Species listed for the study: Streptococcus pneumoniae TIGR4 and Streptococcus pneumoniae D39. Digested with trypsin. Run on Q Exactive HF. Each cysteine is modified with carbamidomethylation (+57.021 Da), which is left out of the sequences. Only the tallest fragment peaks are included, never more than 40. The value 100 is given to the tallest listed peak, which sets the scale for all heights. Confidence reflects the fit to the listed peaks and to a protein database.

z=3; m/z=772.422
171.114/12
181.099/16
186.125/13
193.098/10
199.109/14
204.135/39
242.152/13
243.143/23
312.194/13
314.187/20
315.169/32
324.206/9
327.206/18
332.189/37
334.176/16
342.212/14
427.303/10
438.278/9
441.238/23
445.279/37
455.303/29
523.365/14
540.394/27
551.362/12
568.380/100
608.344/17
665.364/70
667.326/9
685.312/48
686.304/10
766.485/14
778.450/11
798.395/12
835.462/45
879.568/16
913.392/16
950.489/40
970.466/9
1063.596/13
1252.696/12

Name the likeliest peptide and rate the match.
#1 KNVLIPTLEEDLDGLGYLQGK | very strong

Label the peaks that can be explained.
[(204.14, "y(2)"), (332.19, "y(3)"), (445.28, "y(4)"), (608.34, "y(5)"), (665.36, "y(6)"), (778.45, "y(7)"), (835.46, "y(8)"), (950.49, "y(9)"), (1063.60, "y(10)"), (243.14, "b(2)"), (342.21, "b(3)"), (455.30, "b(4)"), (568.38, "b(5)"), (766.49, "b(7)"), (879.57, "b(8)"), (1252.70, "b(11)"), (186.13, "y(2)-H2O"), (315.17, "y(3)-NH3"), (324.21, "b(3)-H2O"), (438.28, "b(4)-NH3"), (551.36, "b(5)-NH3"), (427.30, "a(4)"), (171.11, "GL internal"), (181.10, "PT-H2O internal"), (199.11, "PT internal"), (242.15, "LQ internal"), (312.19, "IPT internal"), (327.21, "NVL internal"), (334.18, "LGY internal"), (441.24, "PTLE internal")]

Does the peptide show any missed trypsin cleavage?
1 altogether: after K1.